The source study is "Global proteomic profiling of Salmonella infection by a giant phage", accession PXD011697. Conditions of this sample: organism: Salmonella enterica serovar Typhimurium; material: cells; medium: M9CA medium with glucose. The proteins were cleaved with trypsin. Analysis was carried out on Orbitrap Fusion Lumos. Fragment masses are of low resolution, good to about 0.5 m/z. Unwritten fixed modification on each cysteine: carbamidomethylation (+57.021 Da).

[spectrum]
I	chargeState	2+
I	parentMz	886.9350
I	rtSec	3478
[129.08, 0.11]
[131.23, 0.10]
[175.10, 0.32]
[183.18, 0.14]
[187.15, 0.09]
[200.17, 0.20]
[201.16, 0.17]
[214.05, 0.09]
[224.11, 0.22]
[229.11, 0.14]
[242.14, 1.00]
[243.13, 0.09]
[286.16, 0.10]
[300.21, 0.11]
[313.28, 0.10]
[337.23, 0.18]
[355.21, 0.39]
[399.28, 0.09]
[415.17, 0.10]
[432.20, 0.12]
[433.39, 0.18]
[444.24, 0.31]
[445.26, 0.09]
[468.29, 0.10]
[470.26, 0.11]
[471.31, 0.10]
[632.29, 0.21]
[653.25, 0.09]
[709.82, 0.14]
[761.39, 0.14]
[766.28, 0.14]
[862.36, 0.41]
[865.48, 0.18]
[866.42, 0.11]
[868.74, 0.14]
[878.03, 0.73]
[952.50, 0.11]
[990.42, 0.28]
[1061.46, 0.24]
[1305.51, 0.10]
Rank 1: (+42.01)-AQILDEAKTEAEQER
Conf.: 85%
Lower-ranked matches: other, probability 15%
Modified residues: acetylation on the N-terminus
Theoretical neutral mass: 1771.8588 Da
Mass error: -1.9 ppm
Intensity explained: 66%
Observed mass: 1771.855 Da
Residues whose order the peaks leave open: A1-Q2, D5-E6, A11-E12, Q13-E14
Labelled peaks:
242.14	b2
878.03	parent-18^2
862.36	y7
355.21	b3
175.10	y1
990.42	y8
1061.46	y9
224.11	b2-18
632.29	y5
337.23	b3-18
766.28	b7-17 or y13^2
761.39	y6
709.82	y12^2
432.20	y3
1305.51	y11
415.17	y3-17
286.16	y2-18
468.29	b4
214.05	a2
653.25	y11^2